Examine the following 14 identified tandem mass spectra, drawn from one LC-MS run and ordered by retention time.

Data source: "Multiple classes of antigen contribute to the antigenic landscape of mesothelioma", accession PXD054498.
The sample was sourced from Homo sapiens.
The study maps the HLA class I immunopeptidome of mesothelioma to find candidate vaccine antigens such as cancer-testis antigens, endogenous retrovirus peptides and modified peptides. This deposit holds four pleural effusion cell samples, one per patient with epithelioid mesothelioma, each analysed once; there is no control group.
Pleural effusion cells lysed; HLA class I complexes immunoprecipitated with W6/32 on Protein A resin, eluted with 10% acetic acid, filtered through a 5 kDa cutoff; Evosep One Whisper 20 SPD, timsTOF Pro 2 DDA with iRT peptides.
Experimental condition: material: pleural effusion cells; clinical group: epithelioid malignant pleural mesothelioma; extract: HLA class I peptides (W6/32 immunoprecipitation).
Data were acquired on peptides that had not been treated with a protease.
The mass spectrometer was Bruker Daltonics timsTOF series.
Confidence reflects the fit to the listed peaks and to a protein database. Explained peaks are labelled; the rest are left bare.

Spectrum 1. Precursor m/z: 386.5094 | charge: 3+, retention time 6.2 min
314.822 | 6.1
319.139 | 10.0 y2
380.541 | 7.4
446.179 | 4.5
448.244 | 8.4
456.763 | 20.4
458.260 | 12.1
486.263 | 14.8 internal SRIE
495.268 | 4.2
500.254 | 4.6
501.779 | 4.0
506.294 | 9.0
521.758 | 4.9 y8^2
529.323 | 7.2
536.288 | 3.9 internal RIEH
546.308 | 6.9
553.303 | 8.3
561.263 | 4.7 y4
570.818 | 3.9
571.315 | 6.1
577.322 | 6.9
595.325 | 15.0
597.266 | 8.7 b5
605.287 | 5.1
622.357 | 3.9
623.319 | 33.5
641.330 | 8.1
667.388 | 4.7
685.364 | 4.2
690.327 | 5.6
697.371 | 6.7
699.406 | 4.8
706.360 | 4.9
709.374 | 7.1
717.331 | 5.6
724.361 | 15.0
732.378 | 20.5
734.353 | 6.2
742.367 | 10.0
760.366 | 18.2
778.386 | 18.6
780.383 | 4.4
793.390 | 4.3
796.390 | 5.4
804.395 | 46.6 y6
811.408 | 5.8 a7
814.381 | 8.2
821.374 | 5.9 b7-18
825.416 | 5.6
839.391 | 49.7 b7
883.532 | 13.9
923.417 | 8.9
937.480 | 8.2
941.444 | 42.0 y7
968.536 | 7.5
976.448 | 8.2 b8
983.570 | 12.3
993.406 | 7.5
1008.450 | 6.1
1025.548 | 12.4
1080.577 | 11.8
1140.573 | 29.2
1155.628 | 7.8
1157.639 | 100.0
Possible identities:
- DTHSRIEHY (90%)

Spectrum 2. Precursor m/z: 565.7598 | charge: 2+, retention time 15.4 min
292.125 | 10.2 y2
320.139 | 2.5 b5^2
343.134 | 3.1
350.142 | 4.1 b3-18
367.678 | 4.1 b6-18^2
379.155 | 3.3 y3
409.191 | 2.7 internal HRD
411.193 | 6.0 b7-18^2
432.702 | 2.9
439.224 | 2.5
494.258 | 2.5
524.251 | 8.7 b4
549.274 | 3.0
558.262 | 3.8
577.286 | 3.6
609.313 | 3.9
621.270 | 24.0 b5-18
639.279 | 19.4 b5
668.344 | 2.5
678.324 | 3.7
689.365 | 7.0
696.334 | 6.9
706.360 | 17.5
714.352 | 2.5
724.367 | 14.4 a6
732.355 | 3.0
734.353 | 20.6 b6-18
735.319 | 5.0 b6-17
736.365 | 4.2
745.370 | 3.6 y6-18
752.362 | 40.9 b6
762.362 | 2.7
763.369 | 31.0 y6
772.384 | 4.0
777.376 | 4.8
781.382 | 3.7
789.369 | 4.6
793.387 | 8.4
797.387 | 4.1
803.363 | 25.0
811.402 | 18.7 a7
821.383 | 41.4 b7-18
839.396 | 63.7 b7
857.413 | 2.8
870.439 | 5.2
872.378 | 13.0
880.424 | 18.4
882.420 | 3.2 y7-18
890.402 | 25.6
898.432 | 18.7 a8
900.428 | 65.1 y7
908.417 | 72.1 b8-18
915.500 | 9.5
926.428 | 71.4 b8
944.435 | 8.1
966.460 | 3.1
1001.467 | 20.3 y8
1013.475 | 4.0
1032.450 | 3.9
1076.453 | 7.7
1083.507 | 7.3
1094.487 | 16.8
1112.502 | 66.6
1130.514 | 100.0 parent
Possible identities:
- ETHRDLSSW (99%)

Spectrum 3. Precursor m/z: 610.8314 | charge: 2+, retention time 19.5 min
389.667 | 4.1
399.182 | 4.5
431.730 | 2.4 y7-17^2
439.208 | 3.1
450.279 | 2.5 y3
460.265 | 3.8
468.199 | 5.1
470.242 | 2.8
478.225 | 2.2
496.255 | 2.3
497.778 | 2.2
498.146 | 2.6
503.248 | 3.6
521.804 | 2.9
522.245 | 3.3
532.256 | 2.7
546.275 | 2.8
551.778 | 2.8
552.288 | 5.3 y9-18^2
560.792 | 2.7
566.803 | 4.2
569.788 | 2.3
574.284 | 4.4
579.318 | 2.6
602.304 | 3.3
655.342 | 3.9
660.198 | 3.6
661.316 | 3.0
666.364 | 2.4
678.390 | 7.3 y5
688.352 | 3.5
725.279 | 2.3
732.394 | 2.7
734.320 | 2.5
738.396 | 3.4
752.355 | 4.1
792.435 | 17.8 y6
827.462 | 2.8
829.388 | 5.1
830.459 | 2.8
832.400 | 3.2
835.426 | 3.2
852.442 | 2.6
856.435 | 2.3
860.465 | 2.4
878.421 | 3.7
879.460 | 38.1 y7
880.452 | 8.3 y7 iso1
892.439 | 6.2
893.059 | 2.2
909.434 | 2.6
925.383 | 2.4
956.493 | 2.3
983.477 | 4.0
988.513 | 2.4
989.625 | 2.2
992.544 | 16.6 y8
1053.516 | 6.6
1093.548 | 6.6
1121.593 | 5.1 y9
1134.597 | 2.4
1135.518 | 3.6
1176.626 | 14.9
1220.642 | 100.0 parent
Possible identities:
- VEISNEVRKF (99%)

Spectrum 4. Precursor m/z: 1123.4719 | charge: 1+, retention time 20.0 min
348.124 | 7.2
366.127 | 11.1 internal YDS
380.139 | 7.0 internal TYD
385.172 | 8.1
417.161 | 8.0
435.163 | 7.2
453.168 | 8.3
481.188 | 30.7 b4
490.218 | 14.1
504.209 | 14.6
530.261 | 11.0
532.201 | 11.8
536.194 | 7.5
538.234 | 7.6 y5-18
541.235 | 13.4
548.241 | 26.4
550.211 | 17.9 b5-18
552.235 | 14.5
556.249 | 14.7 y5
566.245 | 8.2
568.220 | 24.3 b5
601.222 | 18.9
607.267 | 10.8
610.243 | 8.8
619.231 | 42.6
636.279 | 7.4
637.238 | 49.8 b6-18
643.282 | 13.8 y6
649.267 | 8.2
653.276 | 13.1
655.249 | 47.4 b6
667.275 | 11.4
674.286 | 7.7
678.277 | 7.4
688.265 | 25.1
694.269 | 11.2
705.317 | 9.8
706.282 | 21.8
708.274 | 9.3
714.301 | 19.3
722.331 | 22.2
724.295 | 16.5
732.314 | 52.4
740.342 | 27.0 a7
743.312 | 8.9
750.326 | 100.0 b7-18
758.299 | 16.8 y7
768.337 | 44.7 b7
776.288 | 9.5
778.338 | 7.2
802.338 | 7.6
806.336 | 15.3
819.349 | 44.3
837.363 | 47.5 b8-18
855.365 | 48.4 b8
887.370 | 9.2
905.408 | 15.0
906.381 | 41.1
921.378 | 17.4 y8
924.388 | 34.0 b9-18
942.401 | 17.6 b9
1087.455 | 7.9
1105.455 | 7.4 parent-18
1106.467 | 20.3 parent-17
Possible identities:
- TTYDSSLSSY (99%)

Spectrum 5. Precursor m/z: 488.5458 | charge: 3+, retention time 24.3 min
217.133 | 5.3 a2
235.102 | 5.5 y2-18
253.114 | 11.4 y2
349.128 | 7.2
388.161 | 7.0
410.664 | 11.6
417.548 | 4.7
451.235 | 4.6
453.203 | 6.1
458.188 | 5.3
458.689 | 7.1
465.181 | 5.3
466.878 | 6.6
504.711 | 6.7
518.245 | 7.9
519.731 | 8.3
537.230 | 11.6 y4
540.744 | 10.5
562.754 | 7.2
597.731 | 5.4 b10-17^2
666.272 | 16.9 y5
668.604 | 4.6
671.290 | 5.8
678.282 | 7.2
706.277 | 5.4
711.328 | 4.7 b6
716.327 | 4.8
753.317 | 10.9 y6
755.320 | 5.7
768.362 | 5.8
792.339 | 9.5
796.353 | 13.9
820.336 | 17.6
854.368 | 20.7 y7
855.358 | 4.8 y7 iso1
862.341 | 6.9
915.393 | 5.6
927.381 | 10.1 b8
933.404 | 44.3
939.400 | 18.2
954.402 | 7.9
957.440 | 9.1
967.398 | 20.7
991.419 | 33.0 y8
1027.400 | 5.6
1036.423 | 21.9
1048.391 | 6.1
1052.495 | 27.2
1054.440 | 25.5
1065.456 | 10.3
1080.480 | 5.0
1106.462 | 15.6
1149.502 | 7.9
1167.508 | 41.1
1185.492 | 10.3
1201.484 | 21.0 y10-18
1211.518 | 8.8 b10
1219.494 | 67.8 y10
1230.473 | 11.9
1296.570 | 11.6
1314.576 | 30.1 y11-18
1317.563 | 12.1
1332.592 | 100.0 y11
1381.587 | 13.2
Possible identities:
- MLNNHTSEHFSF (99%)

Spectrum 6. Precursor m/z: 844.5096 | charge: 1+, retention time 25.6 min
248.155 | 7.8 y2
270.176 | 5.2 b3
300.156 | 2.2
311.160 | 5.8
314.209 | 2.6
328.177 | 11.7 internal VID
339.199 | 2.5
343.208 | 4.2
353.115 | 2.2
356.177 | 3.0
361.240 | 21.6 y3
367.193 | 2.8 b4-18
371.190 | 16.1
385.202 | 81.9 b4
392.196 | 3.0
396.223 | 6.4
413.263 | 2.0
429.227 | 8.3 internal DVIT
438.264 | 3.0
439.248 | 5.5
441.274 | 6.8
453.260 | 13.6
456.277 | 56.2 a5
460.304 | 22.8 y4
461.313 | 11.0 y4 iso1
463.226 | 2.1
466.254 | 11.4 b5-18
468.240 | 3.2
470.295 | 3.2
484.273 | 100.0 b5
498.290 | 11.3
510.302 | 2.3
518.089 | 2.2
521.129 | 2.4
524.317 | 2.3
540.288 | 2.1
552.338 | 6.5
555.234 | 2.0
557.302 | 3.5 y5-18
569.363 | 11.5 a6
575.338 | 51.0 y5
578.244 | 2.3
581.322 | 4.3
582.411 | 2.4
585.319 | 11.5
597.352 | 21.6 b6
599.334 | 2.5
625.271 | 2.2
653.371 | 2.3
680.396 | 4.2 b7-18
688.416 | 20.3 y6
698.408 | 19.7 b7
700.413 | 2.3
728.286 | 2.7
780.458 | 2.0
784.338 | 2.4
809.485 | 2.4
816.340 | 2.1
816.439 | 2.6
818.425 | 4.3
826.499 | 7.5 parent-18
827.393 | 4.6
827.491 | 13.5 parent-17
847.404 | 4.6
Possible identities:
- GVIDVITK (99%)

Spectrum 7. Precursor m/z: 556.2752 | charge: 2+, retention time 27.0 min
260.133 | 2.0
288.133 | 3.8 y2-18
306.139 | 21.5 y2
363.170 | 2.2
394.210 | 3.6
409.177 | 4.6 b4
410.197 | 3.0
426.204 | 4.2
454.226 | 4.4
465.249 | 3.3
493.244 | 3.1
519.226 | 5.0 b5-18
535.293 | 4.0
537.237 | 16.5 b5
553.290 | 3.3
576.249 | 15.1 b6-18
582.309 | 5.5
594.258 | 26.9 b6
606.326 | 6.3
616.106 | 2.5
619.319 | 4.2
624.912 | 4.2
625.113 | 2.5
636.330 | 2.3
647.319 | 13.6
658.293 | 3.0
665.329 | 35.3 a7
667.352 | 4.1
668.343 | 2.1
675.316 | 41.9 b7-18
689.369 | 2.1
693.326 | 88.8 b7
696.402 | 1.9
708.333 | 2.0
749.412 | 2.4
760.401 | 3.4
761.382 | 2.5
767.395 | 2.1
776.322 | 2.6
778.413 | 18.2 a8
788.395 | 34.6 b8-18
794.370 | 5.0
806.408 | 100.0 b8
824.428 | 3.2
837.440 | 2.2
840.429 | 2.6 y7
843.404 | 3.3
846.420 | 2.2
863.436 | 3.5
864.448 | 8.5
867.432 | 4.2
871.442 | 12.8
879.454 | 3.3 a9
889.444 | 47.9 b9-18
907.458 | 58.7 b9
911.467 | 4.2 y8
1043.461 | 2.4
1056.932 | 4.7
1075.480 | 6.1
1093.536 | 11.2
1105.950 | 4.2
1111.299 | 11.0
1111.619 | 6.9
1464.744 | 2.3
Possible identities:
- EAAHQGVITW (99%)

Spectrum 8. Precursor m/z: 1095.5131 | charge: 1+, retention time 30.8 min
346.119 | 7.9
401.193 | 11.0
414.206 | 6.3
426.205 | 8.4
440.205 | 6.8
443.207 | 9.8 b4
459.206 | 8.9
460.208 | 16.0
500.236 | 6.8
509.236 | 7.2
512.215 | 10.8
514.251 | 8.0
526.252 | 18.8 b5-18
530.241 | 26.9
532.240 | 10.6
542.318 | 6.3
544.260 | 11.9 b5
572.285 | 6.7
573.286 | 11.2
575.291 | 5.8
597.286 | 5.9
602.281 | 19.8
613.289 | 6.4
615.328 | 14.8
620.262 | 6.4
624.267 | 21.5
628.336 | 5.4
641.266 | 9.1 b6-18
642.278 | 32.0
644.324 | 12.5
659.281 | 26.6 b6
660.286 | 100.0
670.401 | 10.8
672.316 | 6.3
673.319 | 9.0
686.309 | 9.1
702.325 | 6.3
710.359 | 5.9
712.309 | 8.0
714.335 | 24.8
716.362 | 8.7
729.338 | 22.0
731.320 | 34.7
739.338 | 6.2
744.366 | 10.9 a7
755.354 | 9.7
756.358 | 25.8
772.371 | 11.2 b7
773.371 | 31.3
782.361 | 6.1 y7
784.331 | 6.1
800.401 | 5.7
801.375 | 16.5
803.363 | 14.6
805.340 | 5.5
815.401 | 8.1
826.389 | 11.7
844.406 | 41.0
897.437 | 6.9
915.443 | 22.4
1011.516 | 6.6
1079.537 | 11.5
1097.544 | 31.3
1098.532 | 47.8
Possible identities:
- EAIETDIAAY (90%)

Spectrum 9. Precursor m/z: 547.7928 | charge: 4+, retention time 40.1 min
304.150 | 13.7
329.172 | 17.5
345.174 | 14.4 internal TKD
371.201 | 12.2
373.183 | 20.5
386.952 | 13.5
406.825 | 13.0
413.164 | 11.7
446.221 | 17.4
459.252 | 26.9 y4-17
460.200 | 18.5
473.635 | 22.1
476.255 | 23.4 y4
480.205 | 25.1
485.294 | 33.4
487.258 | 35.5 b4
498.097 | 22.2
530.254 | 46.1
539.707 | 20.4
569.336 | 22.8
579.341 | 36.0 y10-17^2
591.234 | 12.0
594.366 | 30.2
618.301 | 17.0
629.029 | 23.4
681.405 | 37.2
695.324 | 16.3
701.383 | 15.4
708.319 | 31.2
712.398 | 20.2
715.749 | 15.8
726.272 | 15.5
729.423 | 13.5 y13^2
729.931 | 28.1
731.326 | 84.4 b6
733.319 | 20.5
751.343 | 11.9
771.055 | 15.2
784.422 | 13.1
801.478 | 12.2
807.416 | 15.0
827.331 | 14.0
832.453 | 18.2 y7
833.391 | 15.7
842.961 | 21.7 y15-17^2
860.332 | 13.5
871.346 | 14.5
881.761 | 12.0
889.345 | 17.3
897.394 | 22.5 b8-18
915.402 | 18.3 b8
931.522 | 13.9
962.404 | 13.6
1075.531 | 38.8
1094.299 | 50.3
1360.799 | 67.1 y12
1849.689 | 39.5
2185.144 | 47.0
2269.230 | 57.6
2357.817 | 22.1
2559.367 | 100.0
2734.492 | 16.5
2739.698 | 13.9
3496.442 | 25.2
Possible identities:
- PEFLEDPSVLTKDKLKSEL (90%)

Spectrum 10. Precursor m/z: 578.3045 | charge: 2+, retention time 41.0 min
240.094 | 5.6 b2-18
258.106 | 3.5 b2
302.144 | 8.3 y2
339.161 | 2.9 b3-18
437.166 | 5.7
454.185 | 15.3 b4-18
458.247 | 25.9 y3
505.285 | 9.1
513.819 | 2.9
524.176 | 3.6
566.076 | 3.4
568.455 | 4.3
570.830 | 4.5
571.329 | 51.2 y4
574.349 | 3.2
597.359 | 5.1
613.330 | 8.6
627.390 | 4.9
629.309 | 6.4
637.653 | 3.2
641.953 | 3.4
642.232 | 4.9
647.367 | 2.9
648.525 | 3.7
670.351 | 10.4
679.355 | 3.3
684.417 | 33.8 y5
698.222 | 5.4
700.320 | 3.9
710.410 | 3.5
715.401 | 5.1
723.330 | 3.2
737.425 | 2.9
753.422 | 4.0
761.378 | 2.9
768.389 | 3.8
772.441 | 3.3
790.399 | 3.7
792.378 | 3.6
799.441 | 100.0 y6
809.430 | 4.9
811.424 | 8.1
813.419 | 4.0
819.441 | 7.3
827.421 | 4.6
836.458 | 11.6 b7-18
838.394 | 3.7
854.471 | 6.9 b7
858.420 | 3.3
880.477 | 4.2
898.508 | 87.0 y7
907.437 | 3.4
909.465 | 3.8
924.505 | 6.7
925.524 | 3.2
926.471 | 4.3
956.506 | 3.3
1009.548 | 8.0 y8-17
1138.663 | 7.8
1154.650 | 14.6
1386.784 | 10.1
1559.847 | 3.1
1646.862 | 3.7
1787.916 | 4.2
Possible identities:
- EQVDLIRPW (99%)

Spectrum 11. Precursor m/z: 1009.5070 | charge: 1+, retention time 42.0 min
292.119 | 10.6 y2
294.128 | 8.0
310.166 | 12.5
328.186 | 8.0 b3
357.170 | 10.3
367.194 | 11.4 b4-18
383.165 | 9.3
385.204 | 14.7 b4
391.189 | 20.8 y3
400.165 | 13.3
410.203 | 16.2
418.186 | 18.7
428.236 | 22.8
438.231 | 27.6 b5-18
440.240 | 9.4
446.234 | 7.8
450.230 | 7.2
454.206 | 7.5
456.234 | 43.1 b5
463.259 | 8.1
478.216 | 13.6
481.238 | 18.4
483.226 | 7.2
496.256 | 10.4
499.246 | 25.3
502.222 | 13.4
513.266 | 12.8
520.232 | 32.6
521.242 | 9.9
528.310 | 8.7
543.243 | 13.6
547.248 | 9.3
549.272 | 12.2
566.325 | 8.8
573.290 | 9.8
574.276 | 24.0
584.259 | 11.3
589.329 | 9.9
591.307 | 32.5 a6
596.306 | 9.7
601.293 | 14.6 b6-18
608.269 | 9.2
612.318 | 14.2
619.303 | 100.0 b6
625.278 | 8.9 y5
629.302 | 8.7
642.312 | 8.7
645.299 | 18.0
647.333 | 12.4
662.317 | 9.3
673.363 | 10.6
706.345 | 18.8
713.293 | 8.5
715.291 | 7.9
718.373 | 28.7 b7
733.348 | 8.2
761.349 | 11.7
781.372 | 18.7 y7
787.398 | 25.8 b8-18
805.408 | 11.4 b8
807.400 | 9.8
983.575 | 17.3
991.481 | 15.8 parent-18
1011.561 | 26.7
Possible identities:
- EVVGAYVSW (90%)

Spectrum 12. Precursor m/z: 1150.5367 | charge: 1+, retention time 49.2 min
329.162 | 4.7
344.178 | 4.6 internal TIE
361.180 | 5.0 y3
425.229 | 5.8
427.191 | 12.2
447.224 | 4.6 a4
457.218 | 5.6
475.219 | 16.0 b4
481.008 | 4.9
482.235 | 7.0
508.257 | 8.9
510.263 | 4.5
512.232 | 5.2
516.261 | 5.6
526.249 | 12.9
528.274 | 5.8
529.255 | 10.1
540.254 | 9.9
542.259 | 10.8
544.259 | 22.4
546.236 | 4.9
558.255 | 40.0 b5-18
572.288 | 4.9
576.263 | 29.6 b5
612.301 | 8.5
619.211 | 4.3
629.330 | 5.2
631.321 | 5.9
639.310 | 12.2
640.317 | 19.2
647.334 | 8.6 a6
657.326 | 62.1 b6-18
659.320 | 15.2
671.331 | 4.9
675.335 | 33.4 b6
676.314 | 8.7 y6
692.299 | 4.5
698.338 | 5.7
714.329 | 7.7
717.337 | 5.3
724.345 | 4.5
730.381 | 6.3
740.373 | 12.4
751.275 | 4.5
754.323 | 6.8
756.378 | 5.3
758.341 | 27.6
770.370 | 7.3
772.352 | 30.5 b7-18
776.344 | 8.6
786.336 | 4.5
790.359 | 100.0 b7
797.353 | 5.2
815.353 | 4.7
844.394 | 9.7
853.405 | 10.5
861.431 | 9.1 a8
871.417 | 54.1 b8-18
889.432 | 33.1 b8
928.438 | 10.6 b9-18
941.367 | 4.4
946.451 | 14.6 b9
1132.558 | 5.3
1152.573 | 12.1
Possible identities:
- MTIETVDVGW (98%)

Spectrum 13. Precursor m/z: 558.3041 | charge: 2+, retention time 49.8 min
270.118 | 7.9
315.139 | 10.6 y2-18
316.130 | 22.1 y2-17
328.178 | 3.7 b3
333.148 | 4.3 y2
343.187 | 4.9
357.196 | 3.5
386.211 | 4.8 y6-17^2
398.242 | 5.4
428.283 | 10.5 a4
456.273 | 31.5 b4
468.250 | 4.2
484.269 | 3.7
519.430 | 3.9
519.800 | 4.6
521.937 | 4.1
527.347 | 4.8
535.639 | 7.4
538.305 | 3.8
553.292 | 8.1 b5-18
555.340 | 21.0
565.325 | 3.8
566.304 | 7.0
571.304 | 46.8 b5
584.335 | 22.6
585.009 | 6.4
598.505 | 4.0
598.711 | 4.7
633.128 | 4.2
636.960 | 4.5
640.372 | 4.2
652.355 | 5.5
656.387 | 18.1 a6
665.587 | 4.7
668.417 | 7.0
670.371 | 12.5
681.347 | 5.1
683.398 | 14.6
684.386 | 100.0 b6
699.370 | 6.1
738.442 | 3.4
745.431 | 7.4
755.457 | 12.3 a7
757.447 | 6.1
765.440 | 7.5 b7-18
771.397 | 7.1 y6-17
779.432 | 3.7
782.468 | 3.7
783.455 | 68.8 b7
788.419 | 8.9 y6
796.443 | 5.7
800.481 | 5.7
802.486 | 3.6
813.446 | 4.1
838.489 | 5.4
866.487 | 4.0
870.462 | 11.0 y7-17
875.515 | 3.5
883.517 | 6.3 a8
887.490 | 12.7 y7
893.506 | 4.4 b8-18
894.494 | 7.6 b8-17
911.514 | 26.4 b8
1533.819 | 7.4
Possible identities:
- DLVKDIVQW (99%)

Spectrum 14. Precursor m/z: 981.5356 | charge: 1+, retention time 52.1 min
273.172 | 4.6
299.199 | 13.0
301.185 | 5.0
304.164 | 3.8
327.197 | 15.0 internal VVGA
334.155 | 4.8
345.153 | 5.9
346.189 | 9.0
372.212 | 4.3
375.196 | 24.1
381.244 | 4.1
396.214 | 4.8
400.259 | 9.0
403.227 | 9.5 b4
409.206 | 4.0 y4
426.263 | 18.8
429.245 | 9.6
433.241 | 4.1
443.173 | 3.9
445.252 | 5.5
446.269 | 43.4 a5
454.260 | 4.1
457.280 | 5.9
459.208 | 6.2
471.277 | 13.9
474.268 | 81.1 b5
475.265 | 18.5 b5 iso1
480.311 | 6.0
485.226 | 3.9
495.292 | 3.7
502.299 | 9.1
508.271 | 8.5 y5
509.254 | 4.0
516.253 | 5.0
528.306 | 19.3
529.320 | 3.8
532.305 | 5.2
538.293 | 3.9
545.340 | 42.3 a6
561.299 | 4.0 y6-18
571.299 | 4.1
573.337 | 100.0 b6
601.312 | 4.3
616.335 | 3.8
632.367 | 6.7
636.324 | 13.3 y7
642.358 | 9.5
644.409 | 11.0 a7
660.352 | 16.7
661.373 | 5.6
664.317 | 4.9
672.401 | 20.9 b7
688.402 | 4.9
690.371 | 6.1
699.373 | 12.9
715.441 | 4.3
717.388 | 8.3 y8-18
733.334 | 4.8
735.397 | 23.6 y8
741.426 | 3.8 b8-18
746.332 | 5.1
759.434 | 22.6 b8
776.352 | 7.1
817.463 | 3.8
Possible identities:
- FVVGAVVSGF (99%)